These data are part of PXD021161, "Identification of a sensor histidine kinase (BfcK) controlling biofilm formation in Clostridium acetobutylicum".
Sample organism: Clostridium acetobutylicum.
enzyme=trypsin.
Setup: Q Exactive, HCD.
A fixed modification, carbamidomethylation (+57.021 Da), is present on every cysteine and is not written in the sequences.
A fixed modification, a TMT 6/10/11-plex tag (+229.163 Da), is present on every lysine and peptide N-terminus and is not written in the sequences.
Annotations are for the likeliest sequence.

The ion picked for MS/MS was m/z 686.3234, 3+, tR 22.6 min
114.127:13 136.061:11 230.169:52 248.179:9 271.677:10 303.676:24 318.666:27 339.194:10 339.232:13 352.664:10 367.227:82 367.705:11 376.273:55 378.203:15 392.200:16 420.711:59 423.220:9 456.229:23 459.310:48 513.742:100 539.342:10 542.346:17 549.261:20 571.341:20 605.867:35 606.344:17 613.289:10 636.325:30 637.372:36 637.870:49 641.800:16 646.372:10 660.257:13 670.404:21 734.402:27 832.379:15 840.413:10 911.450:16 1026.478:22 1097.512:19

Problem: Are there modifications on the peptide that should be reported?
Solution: Yes. Mods: oxidation on M13 and phosphorylation on T14.

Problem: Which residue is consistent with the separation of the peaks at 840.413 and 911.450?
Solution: Observed difference: 71.037. Matching residue: alanine (A). Residue mass: 71.037.

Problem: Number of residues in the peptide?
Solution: Residue count: 15.

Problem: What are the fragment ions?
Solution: 376.273 y1 | 352.664 y3^2 | 832.379 y5 | 367.227 b1 | 636.325 b4 | 318.666 b4^2 | 392.200 b5^2 | 840.413 b6 | 420.711 b6^2 | 911.450 b7 | 456.229 b7^2 | 1026.478 b8 | 513.742 b8^2 | 1097.512 b9 | 549.261 b9^2 | 613.289 b10^2 | 641.800 b11^2 | 459.310 y2-98 | 606.344 y3-98 | 303.676 y3-98^2 | 339.194 y4-98^2 | 734.402 y5-98 | 367.705 y5-98^2 | 339.232 a1 | 230.169 intact tag

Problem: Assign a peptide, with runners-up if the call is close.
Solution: HPGDFGADAQGAM(+15.99)T(+79.97)K
Assignment confidence: 99%
Next best: none close

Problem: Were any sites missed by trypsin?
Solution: No, none.